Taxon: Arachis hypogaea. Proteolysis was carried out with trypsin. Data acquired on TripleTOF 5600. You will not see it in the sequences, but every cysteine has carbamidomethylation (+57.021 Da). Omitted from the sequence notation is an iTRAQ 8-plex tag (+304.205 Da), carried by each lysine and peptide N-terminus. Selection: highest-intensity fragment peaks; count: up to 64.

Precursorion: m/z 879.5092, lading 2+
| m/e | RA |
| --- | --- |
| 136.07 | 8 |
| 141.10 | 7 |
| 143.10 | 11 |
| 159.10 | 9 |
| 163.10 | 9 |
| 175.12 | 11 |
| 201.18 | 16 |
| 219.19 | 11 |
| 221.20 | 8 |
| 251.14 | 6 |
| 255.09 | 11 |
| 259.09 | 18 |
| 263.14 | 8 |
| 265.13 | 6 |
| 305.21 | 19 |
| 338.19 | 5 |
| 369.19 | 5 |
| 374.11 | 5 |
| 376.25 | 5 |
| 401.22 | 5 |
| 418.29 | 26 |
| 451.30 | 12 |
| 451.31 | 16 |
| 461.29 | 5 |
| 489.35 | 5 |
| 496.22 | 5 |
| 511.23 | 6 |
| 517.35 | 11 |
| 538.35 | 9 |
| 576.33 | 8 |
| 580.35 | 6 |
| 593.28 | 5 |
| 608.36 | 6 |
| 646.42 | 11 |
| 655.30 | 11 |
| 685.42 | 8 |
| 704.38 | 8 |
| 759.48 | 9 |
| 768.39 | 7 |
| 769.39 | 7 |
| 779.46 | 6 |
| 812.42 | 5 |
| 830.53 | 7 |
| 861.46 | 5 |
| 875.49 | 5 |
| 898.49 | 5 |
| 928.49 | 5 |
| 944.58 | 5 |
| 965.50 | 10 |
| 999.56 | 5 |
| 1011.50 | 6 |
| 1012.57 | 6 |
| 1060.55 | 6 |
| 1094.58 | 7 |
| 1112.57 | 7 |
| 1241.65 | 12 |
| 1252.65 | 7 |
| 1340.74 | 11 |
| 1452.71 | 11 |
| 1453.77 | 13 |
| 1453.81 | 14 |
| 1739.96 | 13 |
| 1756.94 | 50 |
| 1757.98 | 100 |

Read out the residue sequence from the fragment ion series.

The precursor is at m/z 879.5092, its charge is 2+, and its neutral mass is 1757.004 Da.

In the y series, reading runs from the C-terminus and begins at water plus a proton (19.018):
y1 451.31: +432.29 = K(+304.21)
y2 538.35: +87.04 = S
y3 685.42: +147.07 = F
y5 928.49: +243.07 = a gap, perhaps D + Q, or E + N
y 1241.65: +313.16 = a stretch of undetermined residues
y 1340.74: +99.09 = V
The whole peptide (MH+) lies 417.27 above the last y ion, matching L/I with the terminal +304.21

The b ions, taken from the N-terminus, build up from a proton (1.007):
b1 418.29: +417.28 = L/I with the terminal +304.21
b3 646.42: +228.13 = a gap, perhaps D + L/I, or E + V
b5 830.53: +184.11 = a gap, perhaps A + L/I
b6 944.58: +114.05 = N

b 646.42 plus y 1241.65 differs from the neutral mass plus two protons by 129.05 = E
b 944.58 plus y 685.42 differs from the neutral mass plus two protons by 129.02 = E

That gives LVE[184.11]NEFSK; these steps do not settle the rest. Read L as L or I.

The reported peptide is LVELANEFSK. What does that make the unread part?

184.11: LA, 184.121 by calculation
Its calculated mass is 1757.018 Da, and the precursor gives 1757.004.

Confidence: 99%
Annotation: tag ion at 305.21; b1 at 418.29; y1 at 451.31; y2 at 538.35; b3 at 646.42; y3 at 685.42; b4 at 759.48; b5 at 830.53; y5 at 928.49; b6 at 944.58; y6 at 999.56; y8 at 1241.65; y9 at 1340.74